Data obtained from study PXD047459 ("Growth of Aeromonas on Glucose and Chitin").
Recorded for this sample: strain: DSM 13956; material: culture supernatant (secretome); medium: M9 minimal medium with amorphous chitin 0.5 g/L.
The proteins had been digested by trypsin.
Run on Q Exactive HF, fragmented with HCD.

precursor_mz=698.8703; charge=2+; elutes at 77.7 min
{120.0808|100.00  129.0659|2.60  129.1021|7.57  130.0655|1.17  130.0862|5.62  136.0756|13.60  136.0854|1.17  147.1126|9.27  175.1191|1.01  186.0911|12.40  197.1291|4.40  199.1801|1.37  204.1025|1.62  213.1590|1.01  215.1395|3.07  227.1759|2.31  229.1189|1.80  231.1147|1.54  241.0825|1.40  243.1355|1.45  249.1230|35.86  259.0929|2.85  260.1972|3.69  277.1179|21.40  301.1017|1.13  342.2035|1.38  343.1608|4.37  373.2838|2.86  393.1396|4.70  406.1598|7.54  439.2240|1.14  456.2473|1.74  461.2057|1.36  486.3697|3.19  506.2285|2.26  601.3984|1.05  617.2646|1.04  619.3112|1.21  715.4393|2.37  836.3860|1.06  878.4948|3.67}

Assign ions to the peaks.
| m/z | ion |
|---|---|
| 120.0808 | F immonium |
| 129.1021 | y1-H2O |
| 130.0862 | y1-NH3 |
| 136.0756 | Y immonium |
| 147.1126 | y1 |
| 199.1801 | int. LL-CO |
| 215.1395 | int. EI-CO |
| 227.1759 | int. LL |
| 229.1189 | int. DL |
| 241.0825 | int. EE-H2O |
| 243.1355 | int. EI |
| 249.1230 | a2 |
| 259.0929 | int. EE |
| 260.1972 | y2 |
| 277.1179 | b2 |
| 342.2035 | int. DLL |
| 343.1608 | int. NDL |
| 373.2838 | y3 |
| 393.1396 | int. YND |
| 406.1598 | b3 |
| 456.2473 | int. NDLL |
| 486.3697 | y4 |
| 506.2285 | int. IYND |
| 601.3984 | y5 |
| 715.4393 | y6 |
| 878.4948 | y7 |

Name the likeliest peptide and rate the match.
FEEIYNDLLLK (99%)

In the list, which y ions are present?
y1, y2, y3, y4, y5, y6 and y7.

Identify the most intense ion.
The annotation at m/z 120.0808 is F immonium, which stands for the immonium ion of phenylalanine.

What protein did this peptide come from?
DNA starvation/stationary phase protection protein (KAM382_36270, A0ABD0BBJ0, Aeromonas caviae), residues 52 to 62; number of other genes with the same peptide: 10.